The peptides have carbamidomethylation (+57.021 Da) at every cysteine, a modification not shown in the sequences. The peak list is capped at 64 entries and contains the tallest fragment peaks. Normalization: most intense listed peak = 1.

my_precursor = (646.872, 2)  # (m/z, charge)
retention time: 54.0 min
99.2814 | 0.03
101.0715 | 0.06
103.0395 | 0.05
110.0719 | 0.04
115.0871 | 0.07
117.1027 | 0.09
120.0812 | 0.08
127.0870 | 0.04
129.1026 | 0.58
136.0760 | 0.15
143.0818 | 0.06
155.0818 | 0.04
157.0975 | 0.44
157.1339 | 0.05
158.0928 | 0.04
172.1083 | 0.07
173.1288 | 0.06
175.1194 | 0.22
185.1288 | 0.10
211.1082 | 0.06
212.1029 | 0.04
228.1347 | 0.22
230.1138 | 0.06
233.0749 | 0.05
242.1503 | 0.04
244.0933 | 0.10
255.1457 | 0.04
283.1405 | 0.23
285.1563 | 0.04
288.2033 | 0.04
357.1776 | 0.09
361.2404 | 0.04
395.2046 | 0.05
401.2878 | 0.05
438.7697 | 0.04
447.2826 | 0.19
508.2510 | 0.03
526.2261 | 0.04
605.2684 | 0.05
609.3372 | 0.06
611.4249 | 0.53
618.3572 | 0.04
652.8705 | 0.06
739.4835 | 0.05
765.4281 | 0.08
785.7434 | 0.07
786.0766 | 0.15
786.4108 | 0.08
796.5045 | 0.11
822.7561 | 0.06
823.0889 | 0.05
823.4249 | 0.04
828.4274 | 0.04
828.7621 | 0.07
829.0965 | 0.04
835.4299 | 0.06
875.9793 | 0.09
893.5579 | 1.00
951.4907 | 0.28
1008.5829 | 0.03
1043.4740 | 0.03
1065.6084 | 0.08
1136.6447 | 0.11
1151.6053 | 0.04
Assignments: 893.5579 (y8), 129.1026 (a1), 611.4249 (y5), 157.0975 (b1), 283.1405 (internal-PGQ), 175.1194 (y1), 228.1347 (b2), 447.2826 (y8++), 796.5045 (y7), 1136.6447 (y11), 244.0933 (internal-AGD), 1065.6084 (y10), 101.0715 (Q immonium), 401.2878 (y3), 739.4835 (y6), 288.2033 (y2), 285.1563 (b3), 155.0818 (internal-PG), 127.0870 (internal-PG-CO), 438.7697 (y8-NH3++), 158.0928 (y1-NH3), 1008.5829 (y9)
Candidate peptides:
1) [+43.0058]-IAGDPGQPILLR (fairly confident, 90%)
Mods: carbamylation on the N-terminus; Matched intensity: 60%; Bond coverage: 10 of 11; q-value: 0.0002; Source protein: HTH luxR-type domain-containing protein (NITINOP_2383, A0A0S4KXY2); Observed mass: 1291.729 Da; Stretches of unproven order: P8-I9

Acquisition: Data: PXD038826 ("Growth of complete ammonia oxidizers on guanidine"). The sample was obtained from Candidatus Nitrospira inopinata. Digestion of the proteins employed trypsin. Spectra were acquired by HCD fragmentation; the instrument was Q Exactive HF.